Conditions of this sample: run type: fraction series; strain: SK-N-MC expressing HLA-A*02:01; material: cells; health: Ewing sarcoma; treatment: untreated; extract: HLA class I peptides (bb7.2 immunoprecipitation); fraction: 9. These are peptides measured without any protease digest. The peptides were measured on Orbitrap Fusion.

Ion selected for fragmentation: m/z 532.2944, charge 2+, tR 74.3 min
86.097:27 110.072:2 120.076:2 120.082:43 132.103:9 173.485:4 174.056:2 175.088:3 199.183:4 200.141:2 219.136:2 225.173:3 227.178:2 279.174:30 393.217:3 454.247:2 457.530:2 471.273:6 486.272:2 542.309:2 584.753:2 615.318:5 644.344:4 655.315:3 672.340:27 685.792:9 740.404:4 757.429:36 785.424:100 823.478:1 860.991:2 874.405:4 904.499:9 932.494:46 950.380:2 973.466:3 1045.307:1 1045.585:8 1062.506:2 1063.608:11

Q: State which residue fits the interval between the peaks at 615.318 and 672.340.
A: The distance between the peaks is 57.022, which fits the residue mass of glycine (G), 57.021.

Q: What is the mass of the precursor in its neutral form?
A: 1062.574 Da = 2 × (m/z − 1.00728).

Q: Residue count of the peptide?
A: The peptide has 9 residues.

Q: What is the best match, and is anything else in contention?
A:
* RLSEEGIFL (prob. 0.98)

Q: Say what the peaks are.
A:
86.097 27 L/I immonium
110.072 2 ?
120.076 2 ?
120.082 43 F immonium
132.103 9 y1
173.485 4 ?
174.056 2 ?
175.088 3 ?
199.183 4 ?
200.141 2 ?
219.136 2 ?
225.173 3 ?
227.178 2 ?
279.174 30 y2
393.217 3 b7^2+
454.247 2 ?
457.530 2 ?
471.273 6 ?
486.272 2 b4
542.309 2 ?
584.753 2 ?
615.318 5 b5
644.344 4 a6
655.315 3 b6-NH3
672.340 27 b6
685.792 9 ?
740.404 4 ?
757.429 36 a7
785.424 100 b7
823.478 1 ?
860.991 2 ?
874.405 4 ?
904.499 9 a8
932.494 46 b8
950.380 2 ?
973.466 3 ?
1045.307 1 ?
1045.585 8 ?
1062.506 2 ?
1063.608 11 ?